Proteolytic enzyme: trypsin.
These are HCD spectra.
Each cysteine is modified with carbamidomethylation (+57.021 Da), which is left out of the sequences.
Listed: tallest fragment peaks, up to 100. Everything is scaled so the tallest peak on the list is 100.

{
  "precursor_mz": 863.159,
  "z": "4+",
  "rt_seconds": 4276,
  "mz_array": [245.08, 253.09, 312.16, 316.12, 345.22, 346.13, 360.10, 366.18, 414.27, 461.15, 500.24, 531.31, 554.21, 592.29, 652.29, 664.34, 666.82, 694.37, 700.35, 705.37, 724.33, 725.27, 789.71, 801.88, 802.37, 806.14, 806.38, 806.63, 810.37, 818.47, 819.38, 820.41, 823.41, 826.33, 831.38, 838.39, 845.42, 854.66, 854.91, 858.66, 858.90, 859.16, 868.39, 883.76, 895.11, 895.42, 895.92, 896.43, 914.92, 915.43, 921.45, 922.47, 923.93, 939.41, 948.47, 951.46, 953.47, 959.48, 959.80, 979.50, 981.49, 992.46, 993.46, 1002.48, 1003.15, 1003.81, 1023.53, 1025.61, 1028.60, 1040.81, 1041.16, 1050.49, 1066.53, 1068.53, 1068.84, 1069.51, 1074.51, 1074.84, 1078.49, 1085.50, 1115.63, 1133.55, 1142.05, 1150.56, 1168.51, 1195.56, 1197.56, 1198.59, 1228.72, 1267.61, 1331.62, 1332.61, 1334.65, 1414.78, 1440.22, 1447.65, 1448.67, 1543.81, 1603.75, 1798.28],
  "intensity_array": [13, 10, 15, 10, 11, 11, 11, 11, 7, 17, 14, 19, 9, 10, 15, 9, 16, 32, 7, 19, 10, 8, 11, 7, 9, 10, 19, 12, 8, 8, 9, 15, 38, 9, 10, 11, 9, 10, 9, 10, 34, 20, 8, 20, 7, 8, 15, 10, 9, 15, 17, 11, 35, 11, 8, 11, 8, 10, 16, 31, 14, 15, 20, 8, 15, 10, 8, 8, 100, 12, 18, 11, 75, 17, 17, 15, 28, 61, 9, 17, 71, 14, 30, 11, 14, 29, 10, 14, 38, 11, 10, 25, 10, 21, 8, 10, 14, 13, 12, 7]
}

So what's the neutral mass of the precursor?
The neutral mass is 3448.607 Da, from (m/z − 1.00728) × 4.

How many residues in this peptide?
The peptide has 30 residues.

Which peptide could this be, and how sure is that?
EVTDEDIDHIISVHGWGVDHESGVEYWIGR - very strong

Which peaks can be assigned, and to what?
m/z 312.16: b3-H2O
m/z 345.22: y3
m/z 346.13: internal-TDE
m/z 360.10: internal-DED
m/z 366.18: internal-IDH
m/z 461.15: internal-TDED
m/z 531.31: y4
m/z 666.82: y11 2+
m/z 694.37: y5
m/z 724.33: y12 2+
m/z 802.37: b14 2+
m/z 806.38: y6-NH3
m/z 823.41: y6
m/z 858.66: precursor-H2O 4+
m/z 858.90: precursor-NH3 4+
m/z 859.16: precursor-NH3 4+ iso1
m/z 895.42: y15 2+
m/z 895.92: y15 2+ iso1
m/z 914.92: b16-H2O 2+
m/z 915.43: y16-NH3 2+
m/z 922.47: y7
m/z 923.93: b16 2+
m/z 979.50: y8
m/z 992.46: y17 2+
m/z 1002.48: y26 3+
m/z 1040.81: y27 3+
m/z 1050.49: b19-H2O 2+
m/z 1066.53: y9
m/z 1074.51: y28 3+
m/z 1074.84: y28 3+ iso1
m/z 1085.50: y19 2+
m/z 1133.55: y20-NH3 2+
m/z 1142.05: y20 2+
m/z 1195.56: y10
m/z 1198.59: y21 2+
m/z 1332.61: y11
m/z 1447.65: y12
m/z 1448.67: b13-H2O
m/z 1603.75: b14